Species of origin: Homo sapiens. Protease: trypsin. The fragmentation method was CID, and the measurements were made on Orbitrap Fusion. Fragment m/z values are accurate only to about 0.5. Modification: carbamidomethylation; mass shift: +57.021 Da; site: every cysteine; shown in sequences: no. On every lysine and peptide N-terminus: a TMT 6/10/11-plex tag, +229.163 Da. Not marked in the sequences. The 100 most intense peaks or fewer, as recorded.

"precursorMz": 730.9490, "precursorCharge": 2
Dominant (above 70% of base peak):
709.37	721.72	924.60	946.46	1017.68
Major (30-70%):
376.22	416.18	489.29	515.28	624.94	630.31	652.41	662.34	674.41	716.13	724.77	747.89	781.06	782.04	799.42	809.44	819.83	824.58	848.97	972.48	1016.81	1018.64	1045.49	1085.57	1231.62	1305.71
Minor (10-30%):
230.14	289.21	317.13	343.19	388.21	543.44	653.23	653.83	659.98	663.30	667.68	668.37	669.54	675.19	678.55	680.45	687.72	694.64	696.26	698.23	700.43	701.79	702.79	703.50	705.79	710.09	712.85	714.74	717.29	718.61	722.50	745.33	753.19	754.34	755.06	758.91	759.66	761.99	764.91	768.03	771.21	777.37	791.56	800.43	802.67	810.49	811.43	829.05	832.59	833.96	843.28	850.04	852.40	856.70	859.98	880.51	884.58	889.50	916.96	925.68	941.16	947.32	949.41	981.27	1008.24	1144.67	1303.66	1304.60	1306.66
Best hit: SVVFFYIK [confident, 99%]
Modifications: only the fixed ones
Monoisotopic mass: 1459.8845 Da
Error: -0.7 ppm
Matched intensity: 32%
Bond coverage: 7 of 7
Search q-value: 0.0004
Measured neutral mass: 1459.883 Da
Order not shown by the fragments: none
Peak identities:
- a1, 289.21
- b1, 317.13
- y1, 376.22
- a2, 388.21
- b2, 416.18
- y2, 489.29
- b3, 515.28
- y3, 652.41
- y3 iso1, 653.23
- b4, 662.34
- b4 iso1, 663.30
- precursor-H2O 2+, 721.72
- y4, 799.42
- y4 iso1, 800.43
- b5, 809.44
- b5 iso1, 810.49
- y5, 946.46
- y5 iso1, 947.32
- b6, 972.48
- y6, 1045.49
- b7, 1085.57
- y7, 1144.67